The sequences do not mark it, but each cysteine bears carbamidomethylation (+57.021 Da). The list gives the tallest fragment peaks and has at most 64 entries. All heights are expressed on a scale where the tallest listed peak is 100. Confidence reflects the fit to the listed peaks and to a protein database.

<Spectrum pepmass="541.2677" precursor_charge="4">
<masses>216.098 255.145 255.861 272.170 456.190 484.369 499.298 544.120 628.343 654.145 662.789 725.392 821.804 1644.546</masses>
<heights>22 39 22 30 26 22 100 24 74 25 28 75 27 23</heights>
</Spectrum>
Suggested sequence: M(ox)EIHGM(ox)AHITGGGLPENLPR, 90%
Elemental formula: C91H148N28O29S2
Theoretical neutral mass: 2161.0408 Da
Matched intensity: 69%
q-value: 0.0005
Order taken from the database: M1-G13, N17-L18, P19-R20
Labelled peaks:
y2: 272.170
y4: 499.298
y5: 628.343
y6: 725.392
b13++: 662.789
y2-NH3: 255.145
internal-TGG: 216.098

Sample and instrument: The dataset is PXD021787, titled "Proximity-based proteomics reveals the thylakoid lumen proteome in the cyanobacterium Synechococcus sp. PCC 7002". Species listed for the study: Synechococcus sp. and Picosynechococcus sp. PCC 7002. APEX2 proximity labelling was used to map the thylakoid lumen proteome of the cyanobacterium Synechococcus sp. PCC 7002. Biotinylated proteins from cells expressing lumen-targeted PsbU-APEX2 were compared with those from cells expressing cytoplasmic GFP-APEX2 (two independent samples each) by label-free proteomics. Sample conditions: strain: PCC 7002; material: cells; medium: A+ medium, 37 °C, continuous light; treatment: biotin-phenol 2.5 mM 30 min then H2O2 10 mM 1 min (APEX2 labelling); extract: streptavidin enrichment of biotinylated proteins, on-bead trypsin digest. Protease for the digest: trypsin. Mass spectrometer: Q Exactive HF-X. Processing: isotope clusters collapsed and converted to charge 1; other peaks left as measured.